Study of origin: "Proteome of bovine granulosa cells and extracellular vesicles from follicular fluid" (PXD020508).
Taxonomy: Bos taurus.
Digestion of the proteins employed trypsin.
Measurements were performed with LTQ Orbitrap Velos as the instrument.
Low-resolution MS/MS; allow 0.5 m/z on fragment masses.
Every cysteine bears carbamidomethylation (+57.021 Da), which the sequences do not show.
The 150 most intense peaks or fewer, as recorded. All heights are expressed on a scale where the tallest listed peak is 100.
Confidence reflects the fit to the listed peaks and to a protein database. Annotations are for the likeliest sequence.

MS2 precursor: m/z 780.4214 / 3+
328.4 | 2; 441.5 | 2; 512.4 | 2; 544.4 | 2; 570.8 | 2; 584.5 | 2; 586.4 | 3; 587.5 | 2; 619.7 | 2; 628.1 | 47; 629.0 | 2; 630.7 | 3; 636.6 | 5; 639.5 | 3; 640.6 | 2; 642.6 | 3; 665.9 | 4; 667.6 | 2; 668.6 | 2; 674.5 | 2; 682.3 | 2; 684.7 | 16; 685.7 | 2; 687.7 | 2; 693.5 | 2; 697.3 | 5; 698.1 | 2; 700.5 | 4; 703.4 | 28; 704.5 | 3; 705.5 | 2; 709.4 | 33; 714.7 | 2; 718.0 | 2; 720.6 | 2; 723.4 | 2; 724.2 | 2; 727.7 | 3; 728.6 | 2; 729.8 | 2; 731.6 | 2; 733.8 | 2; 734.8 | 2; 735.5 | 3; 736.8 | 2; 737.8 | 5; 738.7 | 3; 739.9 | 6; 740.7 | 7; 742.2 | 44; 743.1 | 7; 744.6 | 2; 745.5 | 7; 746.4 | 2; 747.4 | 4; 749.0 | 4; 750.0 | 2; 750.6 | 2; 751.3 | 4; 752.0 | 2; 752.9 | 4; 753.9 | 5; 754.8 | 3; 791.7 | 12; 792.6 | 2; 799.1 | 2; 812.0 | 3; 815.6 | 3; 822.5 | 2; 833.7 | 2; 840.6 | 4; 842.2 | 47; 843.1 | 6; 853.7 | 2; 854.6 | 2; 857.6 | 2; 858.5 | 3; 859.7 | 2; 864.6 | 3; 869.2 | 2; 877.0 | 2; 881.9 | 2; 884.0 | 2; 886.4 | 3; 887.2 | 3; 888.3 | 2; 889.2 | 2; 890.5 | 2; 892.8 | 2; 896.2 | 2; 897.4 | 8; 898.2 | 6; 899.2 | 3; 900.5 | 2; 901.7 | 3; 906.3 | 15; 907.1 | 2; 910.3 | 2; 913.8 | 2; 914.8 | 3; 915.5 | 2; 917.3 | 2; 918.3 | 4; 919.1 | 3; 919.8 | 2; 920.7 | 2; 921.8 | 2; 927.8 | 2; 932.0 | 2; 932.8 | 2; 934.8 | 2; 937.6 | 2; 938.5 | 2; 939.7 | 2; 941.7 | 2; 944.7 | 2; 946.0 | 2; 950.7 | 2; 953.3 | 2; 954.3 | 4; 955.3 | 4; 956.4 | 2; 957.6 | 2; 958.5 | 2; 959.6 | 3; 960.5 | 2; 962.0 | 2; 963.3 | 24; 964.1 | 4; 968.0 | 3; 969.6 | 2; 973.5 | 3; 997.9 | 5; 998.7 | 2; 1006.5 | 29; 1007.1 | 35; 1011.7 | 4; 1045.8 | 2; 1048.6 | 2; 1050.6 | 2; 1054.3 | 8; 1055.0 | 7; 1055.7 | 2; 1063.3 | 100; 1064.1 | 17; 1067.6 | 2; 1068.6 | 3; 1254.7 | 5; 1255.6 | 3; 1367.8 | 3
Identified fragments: 700.5: y6 | 815.6: y7 | 1254.7: y11 | 628.1: y11^2 | 1367.8: y12 | 684.7: y12^2 | 742.2: y13^2 | 791.7: y14^2 | 842.2: y15^2 | 906.3: y16^2 | 963.3: y17^2 | 1006.5: y18^2 | 1063.3: y19^2 | 709.4: y19^3 | 703.4: y19-H2O^3 or y19-NH3^3 | 1255.6: y11+i
Suggested sequence: TILSNQTVDIPENVDINLKGR
Certainty: confident
Other candidates: none
Modifications: none; Calculated mass: 2338.2492 Da; Bonds covered: 11 of 20; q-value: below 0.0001